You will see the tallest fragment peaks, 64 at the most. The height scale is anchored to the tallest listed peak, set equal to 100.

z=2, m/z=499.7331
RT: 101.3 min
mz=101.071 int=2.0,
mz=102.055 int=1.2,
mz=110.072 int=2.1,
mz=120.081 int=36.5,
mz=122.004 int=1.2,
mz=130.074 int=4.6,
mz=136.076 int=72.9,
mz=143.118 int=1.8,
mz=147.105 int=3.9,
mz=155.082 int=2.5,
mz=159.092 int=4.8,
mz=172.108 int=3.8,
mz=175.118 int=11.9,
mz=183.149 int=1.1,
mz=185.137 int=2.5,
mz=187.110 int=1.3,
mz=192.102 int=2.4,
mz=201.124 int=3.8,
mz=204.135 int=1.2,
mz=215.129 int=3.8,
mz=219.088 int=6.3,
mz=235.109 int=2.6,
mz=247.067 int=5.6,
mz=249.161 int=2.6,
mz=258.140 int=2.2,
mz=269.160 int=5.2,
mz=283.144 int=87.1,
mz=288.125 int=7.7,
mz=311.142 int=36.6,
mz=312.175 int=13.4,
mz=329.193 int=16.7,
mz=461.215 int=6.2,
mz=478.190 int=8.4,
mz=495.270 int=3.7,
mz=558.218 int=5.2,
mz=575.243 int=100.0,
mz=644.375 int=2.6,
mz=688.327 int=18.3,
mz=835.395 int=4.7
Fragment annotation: y1 175.118, y3 329.193, y4 478.190, y5 575.243, y5²⁺ 288.125, y6 688.327, y7 835.395, b2 311.142, y5-NH3 558.218, a2 283.144, internal PG 155.082, F immonium 120.081, Y immonium 136.076
Candidate: YFIPC[Methylthio]PGR (almost certain)
Mods: methylthio (MMTS) blocking on C5
Precursor mass error: +0.3 ppm
Explained intensity: 82%
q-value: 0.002
Specificity: one end was not made by the enzyme
Stretches of unproven order: P6-G7

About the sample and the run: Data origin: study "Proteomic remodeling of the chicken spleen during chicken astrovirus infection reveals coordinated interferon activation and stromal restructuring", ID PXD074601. The biological source of the sample is Gallus gallus. The sample: strain: specific-pathogen-free White Leghorn; material: spleen; time: 4 days post-infection. Enzymatic digestion was performed using trypsin. The spectra were recorded on Q Exactive.